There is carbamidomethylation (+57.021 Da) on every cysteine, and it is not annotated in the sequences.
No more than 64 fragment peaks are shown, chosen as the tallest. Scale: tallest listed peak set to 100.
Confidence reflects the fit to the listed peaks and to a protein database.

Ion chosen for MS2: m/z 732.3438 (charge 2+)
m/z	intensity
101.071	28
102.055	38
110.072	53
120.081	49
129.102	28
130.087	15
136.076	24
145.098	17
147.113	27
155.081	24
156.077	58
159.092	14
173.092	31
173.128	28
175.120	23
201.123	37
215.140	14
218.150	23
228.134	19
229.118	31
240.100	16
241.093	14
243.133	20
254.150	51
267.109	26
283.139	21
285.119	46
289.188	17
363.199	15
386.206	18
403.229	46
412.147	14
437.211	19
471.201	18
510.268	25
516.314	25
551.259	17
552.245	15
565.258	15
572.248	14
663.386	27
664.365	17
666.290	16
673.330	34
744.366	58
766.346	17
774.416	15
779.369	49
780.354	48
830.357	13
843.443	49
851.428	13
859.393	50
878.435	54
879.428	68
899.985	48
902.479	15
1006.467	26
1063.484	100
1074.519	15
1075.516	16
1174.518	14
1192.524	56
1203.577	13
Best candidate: ATVEGFDAYFTSR
Probability: 0.99
Alternative assignments: none
PTMs: none
Elemental formula: C66H94N16O22
Monoisotopic mass: 1462.6729 Da
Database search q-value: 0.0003
Order taken from the database: A1-T2, T11-S12
Labelled peaks: y1 (175.120), y3 (363.199), y4 (510.268), y5 (673.330), y6 (744.366), y7 (859.393), y8 (1006.467), y9 (1063.484), y10 (1192.524), b2 (173.092), y10-18 (1174.518), b2-18 (155.081), b3-18 (254.150), a2 (145.098), immonium E (102.055), immonium F (120.081), immonium Y (136.076)

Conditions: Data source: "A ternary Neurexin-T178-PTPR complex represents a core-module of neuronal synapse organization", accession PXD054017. Organisms in this study: Mus musculus and Rattus norvegicus. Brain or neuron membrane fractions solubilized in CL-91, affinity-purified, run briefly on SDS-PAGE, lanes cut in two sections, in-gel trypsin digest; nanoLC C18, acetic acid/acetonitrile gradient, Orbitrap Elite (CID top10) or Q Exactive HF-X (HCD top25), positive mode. Protein digestion was performed with trypsin.